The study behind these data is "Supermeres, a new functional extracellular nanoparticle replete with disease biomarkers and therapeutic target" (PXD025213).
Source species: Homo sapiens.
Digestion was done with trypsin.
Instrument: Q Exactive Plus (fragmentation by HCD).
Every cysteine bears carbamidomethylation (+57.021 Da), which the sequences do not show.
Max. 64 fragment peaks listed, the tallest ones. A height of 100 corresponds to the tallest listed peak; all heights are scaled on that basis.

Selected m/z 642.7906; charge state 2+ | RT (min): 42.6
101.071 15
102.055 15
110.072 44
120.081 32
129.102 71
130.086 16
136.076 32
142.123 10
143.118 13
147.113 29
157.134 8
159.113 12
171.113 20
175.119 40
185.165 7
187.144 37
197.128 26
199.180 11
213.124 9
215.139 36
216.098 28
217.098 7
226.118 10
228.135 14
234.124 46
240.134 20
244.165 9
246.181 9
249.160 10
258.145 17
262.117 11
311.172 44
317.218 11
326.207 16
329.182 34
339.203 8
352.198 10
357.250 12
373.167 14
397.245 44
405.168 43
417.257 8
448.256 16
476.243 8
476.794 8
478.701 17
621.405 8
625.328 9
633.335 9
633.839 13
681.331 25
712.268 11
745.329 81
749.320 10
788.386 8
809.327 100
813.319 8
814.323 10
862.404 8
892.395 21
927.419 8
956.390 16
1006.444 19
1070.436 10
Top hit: LTNFPEM(ox)M(ox)NR
How sure: 99%
Competing matches: nothing close
Monoisotopic mass: 1283.5638 Da
Error: +2.2 ppm
Protein match: COP9 signalosome complex subunit 2 (COPS2, P61201)
Precursor neutral mass: 1283.567 Da
Matched peaks:
y1 175.119
y5 712.268
y6 809.327
y6(2+) 405.168
y7 956.390
y7(2+) 478.701
y8 1070.436
b2 215.139
b3 329.182
b4 476.243
y6-64 745.329
y6-64(2+) 373.167
y7-64 892.395
y8-64 1006.444
b2-18 197.128
b3-18 311.172
a2 187.144
a4 448.256
immonium E 102.055
immonium F 120.081